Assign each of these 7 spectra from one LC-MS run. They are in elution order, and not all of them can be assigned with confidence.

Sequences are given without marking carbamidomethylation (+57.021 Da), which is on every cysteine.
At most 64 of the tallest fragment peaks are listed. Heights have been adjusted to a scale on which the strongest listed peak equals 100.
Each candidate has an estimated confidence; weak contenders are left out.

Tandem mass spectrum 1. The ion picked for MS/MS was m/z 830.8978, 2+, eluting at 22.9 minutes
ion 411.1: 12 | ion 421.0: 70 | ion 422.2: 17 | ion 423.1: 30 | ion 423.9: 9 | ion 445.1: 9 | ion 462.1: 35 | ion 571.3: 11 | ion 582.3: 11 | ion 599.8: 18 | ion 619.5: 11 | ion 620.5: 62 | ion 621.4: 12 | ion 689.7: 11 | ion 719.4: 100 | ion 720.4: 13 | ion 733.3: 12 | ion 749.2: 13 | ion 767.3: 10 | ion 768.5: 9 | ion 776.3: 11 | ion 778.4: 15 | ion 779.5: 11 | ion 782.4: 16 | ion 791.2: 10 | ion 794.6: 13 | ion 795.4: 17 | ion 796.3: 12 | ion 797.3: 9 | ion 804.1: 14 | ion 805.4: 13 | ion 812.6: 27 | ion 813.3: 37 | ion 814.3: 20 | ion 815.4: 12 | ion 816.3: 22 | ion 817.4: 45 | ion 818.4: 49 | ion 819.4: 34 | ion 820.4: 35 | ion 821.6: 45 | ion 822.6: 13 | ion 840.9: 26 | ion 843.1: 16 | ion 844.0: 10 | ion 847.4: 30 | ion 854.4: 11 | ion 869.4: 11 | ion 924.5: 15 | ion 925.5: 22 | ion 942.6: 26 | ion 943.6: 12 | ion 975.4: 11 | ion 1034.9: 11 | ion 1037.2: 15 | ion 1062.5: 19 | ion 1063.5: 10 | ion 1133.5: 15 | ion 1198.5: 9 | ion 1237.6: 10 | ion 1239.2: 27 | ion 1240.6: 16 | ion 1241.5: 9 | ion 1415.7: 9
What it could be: {"QIASQASQGAPSSSN(deam)AR": 0.80}
What each peak is: 571.3 a6, 582.3 b6-17, 719.4 y7, 720.4 y7 13C, 821.6 p-18^2, 847.4 y9, 854.4 b9-17, 924.5 b10-18, 925.5 b10-17, 942.6 b10, 943.6 b10 13C, 975.4 y10, 1062.5 y11, 1063.5 y11 13C, 1133.5 y12, 1415.7 b15

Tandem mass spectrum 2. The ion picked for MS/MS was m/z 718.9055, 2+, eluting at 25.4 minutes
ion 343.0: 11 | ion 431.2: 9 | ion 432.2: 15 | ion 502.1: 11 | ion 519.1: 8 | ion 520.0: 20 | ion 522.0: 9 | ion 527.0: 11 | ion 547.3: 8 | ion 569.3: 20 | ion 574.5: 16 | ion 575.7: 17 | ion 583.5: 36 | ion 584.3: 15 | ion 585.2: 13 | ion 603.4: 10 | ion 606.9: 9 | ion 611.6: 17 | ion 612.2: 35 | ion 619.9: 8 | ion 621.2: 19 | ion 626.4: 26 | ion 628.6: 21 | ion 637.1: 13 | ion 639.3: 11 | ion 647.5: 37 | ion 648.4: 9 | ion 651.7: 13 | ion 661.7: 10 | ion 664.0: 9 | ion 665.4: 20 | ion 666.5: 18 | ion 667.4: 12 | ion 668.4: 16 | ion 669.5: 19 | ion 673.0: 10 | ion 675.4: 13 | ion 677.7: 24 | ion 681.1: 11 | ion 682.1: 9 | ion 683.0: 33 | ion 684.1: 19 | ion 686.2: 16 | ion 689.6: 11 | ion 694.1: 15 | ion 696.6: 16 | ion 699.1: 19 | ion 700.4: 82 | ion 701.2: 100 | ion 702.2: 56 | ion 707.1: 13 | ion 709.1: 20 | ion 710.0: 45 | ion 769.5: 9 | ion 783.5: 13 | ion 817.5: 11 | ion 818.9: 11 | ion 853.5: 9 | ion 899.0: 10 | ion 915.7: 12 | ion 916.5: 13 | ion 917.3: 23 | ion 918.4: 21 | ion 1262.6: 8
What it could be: {"AAAGPGNEGKPLVVR via the M+1 peak": 0.65}
What each peak is: 583.5 y5, 584.3 y5 13C, 612.2 y12^2, 647.5 y13^2, 668.4 b8, 683.0 y14^2, 853.5 b10

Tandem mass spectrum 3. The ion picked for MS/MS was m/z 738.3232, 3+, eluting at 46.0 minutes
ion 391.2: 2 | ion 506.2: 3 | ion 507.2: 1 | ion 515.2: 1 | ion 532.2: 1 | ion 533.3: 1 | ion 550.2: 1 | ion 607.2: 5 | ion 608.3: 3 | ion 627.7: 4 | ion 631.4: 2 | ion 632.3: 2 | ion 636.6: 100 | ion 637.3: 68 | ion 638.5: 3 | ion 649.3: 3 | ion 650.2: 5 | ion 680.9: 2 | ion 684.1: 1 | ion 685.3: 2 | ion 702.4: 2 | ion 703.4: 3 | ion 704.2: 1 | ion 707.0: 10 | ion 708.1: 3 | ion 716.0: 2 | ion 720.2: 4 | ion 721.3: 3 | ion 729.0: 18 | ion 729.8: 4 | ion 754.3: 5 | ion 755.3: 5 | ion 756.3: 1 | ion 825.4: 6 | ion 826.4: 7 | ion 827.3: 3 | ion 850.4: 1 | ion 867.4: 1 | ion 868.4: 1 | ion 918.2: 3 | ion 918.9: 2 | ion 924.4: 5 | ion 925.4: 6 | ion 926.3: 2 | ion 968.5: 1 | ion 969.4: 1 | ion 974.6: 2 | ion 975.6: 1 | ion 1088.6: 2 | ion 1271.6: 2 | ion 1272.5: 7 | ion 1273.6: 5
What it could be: {"YTIGGDM(ox)GGGEGHTGWVSCVR via the M+1 peak": 0.55}
What each peak is: 607.2 b6, 650.2 y19^3, 754.3 b7, 918.2 y18^2, 925.4 b10, 926.3 b10 13C

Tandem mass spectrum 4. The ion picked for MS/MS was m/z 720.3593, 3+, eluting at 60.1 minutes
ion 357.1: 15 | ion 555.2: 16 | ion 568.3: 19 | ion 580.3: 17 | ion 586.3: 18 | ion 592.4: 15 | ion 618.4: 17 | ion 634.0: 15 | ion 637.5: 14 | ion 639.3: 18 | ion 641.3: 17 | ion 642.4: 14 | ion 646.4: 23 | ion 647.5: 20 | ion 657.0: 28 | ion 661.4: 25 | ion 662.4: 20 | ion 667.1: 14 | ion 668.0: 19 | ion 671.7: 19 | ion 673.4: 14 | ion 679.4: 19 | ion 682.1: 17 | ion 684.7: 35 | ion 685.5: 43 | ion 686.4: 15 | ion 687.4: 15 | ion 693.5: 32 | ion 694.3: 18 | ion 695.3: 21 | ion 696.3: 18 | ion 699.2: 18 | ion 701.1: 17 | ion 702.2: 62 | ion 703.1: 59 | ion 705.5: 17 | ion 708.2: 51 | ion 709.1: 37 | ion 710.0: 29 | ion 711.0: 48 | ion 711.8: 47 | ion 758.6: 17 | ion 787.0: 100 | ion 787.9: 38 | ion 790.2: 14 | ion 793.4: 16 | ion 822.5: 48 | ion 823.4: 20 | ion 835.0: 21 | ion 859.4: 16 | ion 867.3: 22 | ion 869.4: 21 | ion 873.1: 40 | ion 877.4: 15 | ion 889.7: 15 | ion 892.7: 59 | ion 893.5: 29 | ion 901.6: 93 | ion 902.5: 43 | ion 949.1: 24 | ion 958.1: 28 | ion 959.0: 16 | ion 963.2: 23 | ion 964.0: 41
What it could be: {"DGALGTAGAPIHMVASETGQFK via the M+1 peak": 0.99}
Elemental formula: C93H148N26O31S
What each peak is: 357.1 b4, 568.3 b7-18, 580.3 y5, 586.3 b7, 646.4 b14^2, 682.1 b15^2 or y21^3, 758.6 y14^2, 787.0 y15^2, 790.2 b17^2, 793.4 b10-18, 822.5 y16^2, 867.3 y8, 873.1 y17^2, 901.6 y18^2, 958.1 y19^2

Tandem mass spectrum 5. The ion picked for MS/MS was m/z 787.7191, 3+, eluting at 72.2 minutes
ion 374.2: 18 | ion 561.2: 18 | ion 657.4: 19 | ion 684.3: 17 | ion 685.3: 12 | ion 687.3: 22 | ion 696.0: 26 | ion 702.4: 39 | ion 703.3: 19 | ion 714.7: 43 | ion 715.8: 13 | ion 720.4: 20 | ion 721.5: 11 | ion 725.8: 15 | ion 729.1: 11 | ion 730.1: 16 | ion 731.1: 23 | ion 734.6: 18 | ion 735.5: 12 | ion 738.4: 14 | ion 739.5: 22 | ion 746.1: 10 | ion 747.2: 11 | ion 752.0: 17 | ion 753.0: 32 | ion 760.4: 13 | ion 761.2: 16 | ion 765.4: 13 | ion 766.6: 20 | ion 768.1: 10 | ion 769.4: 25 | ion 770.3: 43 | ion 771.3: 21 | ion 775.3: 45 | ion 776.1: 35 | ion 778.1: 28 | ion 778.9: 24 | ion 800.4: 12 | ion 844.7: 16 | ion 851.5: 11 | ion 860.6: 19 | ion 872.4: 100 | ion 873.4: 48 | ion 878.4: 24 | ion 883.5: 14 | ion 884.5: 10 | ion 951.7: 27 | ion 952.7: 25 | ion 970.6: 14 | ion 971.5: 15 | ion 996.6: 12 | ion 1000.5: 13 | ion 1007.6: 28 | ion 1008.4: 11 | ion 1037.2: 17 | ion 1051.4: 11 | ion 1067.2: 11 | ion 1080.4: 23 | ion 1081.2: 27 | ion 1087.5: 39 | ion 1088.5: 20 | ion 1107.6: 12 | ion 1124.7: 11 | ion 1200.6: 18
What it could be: {"NDSIRPFESGGETSLEFFSLK via the M+1 peak": 0.99}
Elemental formula: C105H158N26O36
What each peak is: 696.0 b13^2, 739.5 b14^2, 770.3 y6, 771.3 y6 13C, 860.6 b16^2, 883.5 y7, 970.6 y8, 1007.6 b18^2, 1051.4 b19^2, 1107.6 b20^2, 1200.6 y10

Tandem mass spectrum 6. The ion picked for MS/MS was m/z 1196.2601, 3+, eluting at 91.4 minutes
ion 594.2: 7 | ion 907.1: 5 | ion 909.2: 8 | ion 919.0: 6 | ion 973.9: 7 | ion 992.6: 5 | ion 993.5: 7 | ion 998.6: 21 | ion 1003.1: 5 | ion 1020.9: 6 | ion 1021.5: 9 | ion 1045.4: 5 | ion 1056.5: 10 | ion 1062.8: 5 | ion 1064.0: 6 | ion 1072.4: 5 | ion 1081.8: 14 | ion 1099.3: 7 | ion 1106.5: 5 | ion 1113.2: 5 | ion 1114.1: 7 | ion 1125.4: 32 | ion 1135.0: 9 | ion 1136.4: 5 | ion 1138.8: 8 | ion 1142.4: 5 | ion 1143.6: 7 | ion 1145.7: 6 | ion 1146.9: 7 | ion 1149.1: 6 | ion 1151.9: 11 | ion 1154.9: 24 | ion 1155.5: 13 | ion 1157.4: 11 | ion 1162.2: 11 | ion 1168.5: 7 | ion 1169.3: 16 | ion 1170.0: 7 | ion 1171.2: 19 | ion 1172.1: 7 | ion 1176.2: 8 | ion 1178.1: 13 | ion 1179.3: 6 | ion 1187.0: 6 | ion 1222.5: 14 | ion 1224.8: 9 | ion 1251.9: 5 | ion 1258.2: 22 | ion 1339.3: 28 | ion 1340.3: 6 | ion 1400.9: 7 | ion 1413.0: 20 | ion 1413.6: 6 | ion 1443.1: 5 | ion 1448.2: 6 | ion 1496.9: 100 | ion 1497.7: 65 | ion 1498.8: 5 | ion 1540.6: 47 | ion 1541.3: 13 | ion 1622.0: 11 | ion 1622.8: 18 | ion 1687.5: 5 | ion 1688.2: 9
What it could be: {"IVMYSPAFYAACTAGGIASCGLTHMAVTPLDLVK via the M+1 peak": 0.90}
Elemental formula: C160H253N39O46S4
What each peak is: 594.2 b5, 907.1 y17^2, 1021.5 y30-18^3 or y30-17^3, 1056.5 y21^2, 1072.4 b9, 1081.8 y31^3, 1106.5 y22^2, 1125.4 y32^3, 1143.6 b10, 1222.5 y24^2, 1339.3 y26^2, 1413.0 y27^2, 1448.2 y28^2, 1496.9 y29^2, 1540.6 y30^2, 1622.0 y31^2, 1687.5 y32^2

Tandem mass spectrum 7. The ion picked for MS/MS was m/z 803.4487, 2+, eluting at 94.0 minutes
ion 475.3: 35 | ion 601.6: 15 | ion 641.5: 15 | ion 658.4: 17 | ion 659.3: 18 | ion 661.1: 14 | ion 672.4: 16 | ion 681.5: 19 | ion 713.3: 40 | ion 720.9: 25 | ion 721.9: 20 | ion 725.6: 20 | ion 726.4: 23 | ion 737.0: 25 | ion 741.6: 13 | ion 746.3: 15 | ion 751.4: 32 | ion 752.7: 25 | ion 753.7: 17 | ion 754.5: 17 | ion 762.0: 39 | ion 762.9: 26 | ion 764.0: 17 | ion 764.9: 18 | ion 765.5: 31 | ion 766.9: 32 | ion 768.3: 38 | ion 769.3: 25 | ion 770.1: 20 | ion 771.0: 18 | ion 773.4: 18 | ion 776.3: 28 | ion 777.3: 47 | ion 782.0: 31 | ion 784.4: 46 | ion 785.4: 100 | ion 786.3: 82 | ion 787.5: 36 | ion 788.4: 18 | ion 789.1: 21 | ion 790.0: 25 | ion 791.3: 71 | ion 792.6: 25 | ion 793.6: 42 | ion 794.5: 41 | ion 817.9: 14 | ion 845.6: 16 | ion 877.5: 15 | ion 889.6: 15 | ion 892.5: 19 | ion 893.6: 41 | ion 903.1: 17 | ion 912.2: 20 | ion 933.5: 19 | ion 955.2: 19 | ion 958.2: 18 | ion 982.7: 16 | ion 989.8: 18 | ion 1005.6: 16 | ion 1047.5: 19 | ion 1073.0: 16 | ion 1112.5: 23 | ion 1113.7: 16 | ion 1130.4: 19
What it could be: no peptide assigned

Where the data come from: Enzyme used for proteolysis: trypsin. The fragmentation method was CID. MS2 resolution: low (0.5 m/z tolerance).